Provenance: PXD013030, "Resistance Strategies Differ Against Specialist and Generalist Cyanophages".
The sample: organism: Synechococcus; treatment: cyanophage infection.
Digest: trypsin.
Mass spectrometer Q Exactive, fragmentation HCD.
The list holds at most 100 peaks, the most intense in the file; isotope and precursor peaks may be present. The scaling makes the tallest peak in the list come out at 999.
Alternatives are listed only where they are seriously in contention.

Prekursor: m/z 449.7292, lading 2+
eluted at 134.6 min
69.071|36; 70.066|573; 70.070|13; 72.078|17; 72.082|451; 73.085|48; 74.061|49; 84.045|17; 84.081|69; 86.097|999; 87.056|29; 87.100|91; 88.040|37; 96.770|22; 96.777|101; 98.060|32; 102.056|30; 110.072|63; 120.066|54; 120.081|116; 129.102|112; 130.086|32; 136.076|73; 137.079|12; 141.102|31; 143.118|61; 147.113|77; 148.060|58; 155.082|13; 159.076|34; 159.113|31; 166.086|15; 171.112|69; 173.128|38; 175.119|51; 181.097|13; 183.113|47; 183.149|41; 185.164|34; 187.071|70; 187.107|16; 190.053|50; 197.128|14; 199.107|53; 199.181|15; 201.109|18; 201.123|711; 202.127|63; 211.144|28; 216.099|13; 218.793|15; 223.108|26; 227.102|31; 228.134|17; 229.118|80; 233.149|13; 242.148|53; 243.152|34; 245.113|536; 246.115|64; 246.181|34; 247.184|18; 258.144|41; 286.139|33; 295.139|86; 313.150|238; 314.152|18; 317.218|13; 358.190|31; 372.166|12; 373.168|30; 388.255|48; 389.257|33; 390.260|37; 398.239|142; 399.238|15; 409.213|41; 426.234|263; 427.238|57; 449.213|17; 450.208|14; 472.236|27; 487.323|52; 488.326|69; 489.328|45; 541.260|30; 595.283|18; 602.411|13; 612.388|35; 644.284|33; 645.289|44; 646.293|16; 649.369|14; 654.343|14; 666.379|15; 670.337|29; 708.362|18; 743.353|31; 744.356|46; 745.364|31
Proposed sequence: DLPTNLPE [probable, 90%]
Molecular formula: C39H63N9O15
Calculated monoisotopic mass: 897.4444 Da
Error: -0.6 ppm
Matched intensity: 60%
Cleavage: one end was not made by the enzyme
Identified fragments:
imm L/I: 86.10
a2: 201.12
imm P: 70.07
y2: 245.11
internal LPTN: 426.23
internal PTN: 313.15
imm L/I isotope: 87.10
internal PTN-H2O: 295.14
b2: 229.12
internal PT-CO: 171.11
y2 isotope: 246.12
a2 isotope: 202.13
y1: 148.06
internal LPTN isotope: 427.24
internal PT: 199.11
imm T: 74.06
b4-H2O: 409.21
internal LP-CO: 183.15
a1: 88.04
y3: 358.19
y2-H2O: 227.10
imm E: 102.06
b5: 541.26
imm N: 87.06
y6: 670.34
internal LP: 211.14
y4: 472.24
internal PTN isotope: 314.15
imm E-H2O: 84.05
internal NL: 228.13
b6: 654.34
internal PT-H2O: 181.10
internal TN: 216.10